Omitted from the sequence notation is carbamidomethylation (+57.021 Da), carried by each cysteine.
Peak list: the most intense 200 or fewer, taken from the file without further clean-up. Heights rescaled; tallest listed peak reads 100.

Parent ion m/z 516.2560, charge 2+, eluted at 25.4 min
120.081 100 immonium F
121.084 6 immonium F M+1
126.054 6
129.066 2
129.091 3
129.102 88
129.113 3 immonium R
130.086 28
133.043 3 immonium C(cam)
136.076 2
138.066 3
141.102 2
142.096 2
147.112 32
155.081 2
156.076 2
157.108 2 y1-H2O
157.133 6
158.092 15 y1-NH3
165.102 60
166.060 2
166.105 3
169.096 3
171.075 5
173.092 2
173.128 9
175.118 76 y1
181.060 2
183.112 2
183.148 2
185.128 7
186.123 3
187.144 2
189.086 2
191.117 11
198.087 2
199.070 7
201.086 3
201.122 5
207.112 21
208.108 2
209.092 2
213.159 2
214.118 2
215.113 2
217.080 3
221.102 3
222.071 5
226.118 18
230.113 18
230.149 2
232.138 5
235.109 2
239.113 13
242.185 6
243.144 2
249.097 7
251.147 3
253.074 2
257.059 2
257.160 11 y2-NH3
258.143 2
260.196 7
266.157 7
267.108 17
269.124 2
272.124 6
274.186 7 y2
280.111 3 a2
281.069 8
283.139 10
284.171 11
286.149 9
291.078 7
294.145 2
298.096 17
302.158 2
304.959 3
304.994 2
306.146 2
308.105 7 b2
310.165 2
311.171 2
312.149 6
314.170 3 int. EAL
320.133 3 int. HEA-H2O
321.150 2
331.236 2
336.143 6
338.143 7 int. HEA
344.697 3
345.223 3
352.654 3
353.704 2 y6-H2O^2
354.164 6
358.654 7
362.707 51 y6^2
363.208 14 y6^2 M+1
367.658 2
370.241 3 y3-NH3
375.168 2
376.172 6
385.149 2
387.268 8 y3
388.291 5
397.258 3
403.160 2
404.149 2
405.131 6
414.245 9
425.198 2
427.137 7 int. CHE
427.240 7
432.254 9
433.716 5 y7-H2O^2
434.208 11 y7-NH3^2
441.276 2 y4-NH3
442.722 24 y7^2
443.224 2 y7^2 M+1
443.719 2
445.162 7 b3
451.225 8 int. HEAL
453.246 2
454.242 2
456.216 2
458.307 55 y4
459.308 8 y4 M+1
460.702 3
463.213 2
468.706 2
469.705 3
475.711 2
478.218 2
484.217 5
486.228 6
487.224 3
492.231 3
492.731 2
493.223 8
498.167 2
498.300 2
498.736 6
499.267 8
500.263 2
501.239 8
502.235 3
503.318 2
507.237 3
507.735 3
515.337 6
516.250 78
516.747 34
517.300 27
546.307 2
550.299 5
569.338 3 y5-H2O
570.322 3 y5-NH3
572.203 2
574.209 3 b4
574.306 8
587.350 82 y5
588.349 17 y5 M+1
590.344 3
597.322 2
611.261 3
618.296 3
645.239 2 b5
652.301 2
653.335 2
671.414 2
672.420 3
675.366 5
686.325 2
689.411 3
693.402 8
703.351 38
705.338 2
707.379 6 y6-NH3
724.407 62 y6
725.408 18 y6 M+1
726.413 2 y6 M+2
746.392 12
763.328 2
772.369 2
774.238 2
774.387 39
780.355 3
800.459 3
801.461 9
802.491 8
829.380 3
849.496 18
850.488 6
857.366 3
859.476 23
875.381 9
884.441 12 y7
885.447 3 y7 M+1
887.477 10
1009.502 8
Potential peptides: {"FCHEALVR": "confident"}
Modified residues: only the fixed ones
Error: -4.2 ppm
Matched intensity: 37%
Cleavages seen: 7 of 7
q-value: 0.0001
Measured neutral mass: 1030.497 Da
Stretches of unproven order: none

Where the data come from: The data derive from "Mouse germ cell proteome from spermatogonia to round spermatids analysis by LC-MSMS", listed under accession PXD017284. In terms of species, the sample is from Mus musculus. The sample: material: male germ cells; fraction: fraction 3. The digest was prepared with trypsin. These are HCD spectra acquired on Q Exactive HF.